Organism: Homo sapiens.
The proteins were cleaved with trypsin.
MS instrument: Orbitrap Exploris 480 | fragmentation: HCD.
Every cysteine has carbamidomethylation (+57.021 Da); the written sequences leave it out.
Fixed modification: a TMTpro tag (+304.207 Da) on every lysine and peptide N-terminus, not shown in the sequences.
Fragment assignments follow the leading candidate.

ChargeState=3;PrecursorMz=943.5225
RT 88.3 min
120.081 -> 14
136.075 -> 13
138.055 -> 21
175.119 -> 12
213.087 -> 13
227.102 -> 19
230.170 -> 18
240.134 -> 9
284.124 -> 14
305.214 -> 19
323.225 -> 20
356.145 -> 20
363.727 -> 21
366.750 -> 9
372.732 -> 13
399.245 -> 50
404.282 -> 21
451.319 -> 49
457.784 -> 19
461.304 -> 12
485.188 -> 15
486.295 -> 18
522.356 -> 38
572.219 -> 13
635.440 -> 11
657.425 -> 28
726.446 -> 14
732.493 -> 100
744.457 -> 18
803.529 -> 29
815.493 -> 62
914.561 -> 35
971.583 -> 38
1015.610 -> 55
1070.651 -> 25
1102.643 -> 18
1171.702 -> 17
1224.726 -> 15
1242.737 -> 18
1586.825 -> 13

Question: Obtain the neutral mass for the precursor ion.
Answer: 2827.546 Da, obtained as 3 × (m/z − 1.00728).

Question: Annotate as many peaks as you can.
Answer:
451.319	y1 +K
522.356	y2 +A
635.440	y3 +L
732.493	y4 +P
366.750	y4++
803.529	y5 +A
1015.610	y7 +PD
1102.643	y8 +S
1586.825	y12
404.282	b1 +V
461.304	b2 +G
657.425	b4 +PV
744.457	b5 +S
815.493	b6 +A
914.561	b7 +V
971.583	b8 +G
1070.651	b9 +V
1171.702	b10 +T
1242.737	b11 +A
726.446	b5-H2O
1224.726	b11-H2O
213.087	internal PD
227.102	internal PE
284.124	internal PDA
356.145	internal PEE
485.188	internal PEEE
572.219	internal PEEES
305.214	whole tag

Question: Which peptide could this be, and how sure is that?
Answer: VGPVSAVGVTAPEEESPDAPLAK
Estimated confidence: 99%
Competing matches: none found

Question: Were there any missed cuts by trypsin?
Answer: No missed sites.